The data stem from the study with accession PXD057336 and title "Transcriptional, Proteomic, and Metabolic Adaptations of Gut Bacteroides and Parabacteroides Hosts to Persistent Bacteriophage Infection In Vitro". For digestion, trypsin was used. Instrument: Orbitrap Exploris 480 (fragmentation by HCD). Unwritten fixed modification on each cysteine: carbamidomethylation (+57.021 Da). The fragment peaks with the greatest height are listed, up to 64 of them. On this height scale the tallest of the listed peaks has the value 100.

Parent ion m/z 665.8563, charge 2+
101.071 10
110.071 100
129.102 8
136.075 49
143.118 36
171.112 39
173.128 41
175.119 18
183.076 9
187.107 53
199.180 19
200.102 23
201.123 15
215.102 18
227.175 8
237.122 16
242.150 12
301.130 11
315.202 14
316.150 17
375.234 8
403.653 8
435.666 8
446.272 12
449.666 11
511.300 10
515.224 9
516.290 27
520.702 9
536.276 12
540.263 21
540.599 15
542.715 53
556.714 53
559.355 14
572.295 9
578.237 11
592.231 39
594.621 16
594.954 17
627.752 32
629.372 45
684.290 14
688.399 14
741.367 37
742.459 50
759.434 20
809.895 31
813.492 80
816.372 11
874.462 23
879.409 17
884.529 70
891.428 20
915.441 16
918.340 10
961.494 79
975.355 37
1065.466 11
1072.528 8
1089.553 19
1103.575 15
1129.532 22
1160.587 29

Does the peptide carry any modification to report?
The answer is no.

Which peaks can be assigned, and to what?
- 175.119: y1 +R
- 375.234: y3 +VT
- 446.272: y4 +A
- 559.355: y5 +L
- 688.399: y6 +E
- 759.434: y7 +A
- 874.462: y8 +D
- 961.494: y9 +S
- 1089.553: y10 +Q
- 1160.587: y11 +A
- 171.112: b2 +AV
- 242.150: b3 +A
- 1072.528: y10-NH3
- 536.276: y10-H2O^2
- 143.118: a2
- 101.071: imm. Q

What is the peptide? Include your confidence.
AVAQSDAELAVTR, high, 90%
Likely interfering peptide: TVDVVDEAGEPAK, charge 2, m/z 665.33; its peaks: b2 201.123, y3 315.202, b3 316.150, y8 816.372, y9 915.441, y11 1129.532